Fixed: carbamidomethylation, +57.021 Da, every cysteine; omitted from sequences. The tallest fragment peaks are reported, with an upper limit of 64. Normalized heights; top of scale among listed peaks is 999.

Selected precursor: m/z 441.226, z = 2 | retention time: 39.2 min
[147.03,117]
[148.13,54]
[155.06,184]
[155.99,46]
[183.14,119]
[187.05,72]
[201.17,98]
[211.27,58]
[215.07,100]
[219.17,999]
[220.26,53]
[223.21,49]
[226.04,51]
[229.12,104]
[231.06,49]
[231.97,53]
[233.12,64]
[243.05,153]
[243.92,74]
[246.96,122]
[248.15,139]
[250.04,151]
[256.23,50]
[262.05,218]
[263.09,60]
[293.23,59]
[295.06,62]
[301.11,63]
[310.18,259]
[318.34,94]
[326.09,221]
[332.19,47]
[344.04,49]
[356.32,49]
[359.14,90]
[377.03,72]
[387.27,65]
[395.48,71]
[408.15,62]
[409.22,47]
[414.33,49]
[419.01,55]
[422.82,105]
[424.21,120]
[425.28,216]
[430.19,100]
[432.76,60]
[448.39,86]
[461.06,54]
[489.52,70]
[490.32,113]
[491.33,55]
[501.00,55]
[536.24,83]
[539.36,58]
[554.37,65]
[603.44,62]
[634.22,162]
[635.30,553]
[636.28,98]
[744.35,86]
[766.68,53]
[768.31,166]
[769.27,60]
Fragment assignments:
mz,ion
147.03,y1
219.17,a2
229.12,b2-H2O
246.96,b2
310.18,y2
318.34,y5 2+
326.09,b3-H2O
344.04,b3
408.15,y3-NH3
425.28,y3
554.37,b5-H2O
635.30,y5
636.28,y5 13C
Interpretation: M(ox)VPIDYK
Match confidence: 99%
Formula: C40H64N8O12S
Intensity explained: 42%
Cleavages seen: 5 of 6
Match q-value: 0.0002
Organism: Filifactor alocis
Observed mass: 880.437 Da
Order not shown by the fragments: M1-V2

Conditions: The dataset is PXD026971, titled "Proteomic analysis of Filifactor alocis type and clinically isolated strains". The sample comes from Filifactor alocis. The sample: material: cells; medium: fastidious anaerobe agar; time: 3 days; extract: tryptic digest (PreOmics iST). Proteolysis: trypsin. Spectra were recorded on Orbitrap Fusion using HCD fragmentation. Fragments were measured at unit resolution, so match them within 0.5 m/z.